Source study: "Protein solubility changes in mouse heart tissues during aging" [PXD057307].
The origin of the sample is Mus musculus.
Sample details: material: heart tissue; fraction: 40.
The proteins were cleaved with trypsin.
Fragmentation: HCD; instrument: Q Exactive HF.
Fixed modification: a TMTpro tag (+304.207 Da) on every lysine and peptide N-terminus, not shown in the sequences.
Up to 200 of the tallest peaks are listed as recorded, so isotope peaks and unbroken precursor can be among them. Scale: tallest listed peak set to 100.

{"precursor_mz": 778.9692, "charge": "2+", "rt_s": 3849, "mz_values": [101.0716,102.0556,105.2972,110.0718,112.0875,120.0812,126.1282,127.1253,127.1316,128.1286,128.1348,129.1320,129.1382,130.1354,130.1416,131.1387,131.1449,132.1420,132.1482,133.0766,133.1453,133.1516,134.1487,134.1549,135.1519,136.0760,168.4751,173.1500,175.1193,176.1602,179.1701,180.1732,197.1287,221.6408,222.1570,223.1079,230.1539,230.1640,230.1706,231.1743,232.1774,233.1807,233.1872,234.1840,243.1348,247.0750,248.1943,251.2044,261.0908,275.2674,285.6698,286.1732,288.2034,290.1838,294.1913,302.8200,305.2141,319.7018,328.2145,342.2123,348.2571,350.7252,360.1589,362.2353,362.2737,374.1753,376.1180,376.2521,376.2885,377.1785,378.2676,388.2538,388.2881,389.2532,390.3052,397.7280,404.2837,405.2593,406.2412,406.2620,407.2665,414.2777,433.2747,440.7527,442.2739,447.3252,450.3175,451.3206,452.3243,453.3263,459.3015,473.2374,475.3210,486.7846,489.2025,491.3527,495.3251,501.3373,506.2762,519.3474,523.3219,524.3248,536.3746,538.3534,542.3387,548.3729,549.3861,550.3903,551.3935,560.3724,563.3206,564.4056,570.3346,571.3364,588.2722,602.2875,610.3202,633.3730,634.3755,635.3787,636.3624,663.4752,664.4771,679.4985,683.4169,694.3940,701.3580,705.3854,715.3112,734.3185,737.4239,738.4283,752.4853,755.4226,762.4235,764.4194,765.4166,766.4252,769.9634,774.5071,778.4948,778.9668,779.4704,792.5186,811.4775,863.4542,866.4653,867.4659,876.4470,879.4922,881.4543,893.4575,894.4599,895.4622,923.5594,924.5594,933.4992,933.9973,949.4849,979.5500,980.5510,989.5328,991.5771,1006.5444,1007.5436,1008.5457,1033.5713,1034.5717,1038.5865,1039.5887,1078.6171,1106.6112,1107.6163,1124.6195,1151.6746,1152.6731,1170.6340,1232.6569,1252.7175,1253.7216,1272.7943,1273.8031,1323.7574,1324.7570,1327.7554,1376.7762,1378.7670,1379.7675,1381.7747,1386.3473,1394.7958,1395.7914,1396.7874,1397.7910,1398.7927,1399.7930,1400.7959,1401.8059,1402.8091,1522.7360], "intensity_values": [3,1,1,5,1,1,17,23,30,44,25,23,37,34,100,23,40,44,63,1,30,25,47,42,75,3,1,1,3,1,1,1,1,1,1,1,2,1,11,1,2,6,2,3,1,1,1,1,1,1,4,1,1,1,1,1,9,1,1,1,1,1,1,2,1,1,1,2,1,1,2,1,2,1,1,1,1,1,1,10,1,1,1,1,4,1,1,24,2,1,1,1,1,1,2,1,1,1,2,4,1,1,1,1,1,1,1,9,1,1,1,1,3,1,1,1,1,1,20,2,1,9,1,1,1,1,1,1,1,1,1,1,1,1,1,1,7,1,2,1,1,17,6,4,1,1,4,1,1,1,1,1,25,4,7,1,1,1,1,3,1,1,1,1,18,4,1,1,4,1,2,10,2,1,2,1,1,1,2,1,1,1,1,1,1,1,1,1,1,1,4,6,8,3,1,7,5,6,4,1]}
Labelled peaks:
ion	m/z
y1	451.3206
y2	550.3903
y3	663.4752
y4	792.5186
y5	923.5594
y6	1038.5865
y7	1151.6746
b1	406.2620
b2	519.3474
b3	634.3755
b4	765.4166
b5	894.4599
b6	1007.5436
b7	1106.6112
y4-H2O	774.5071
y4-NH3 2+	388.2538
b2-H2O	501.3373
b5-H2O	876.4470
b6-H2O	989.5328
a1	378.2676
a2	491.3527
a4	737.4239
a5	866.4653
a6	979.5500
a7	1078.6171
precursor-H2O 2+	769.9634
precursor 2+	778.9668
internal EL	243.1348
internal DM	247.0750
internal ME	261.0908
internal IDM	360.1589
internal MEL	374.1753
internal DME	376.1180
internal IDME	489.2025
imm(E)	102.0556
tag ion	305.2141
reporter ion	126.1282
reporter ion	127.1253
reporter ion	127.1316
reporter ion	128.1286
reporter ion	128.1348
reporter ion	129.1320
reporter ion	129.1382
reporter ion	130.1354
reporter ion	130.1416
reporter ion	131.1387
reporter ion	131.1449
reporter ion	132.1420
reporter ion	132.1482
reporter ion	133.1453
reporter ion	133.1516
reporter ion	134.1487
reporter ion	134.1549
reporter ion	135.1519
b1 isotope	407.2665
y1 isotope	452.3243
y1 2nd isotope	453.3263
y2 isotope	551.3935
b3 isotope	635.3787
y3 isotope	664.4771
a4 isotope	738.4283
b4 isotope	766.4252
precursor 2+ isotope	779.4704
a5 isotope	867.4659
b5 isotope	895.4622
y5 isotope	924.5594
a6 isotope	980.5510
b6 isotope	1008.5457
y6 isotope	1039.5887
b7 isotope	1107.6163
y7 isotope	1152.6731
Assignment: TIDMELVK
Assignment confidence: almost certain
Formula: C57[13C]14H123N11[15N]4O20S | Share of listed intensity explained: 86% | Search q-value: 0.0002 | Protein match: Transforming growth factor beta-1 proprotein (Tgfb1, P04202) | Neutral mass: 1555.924 Da | Residues whose order the peaks leave open: none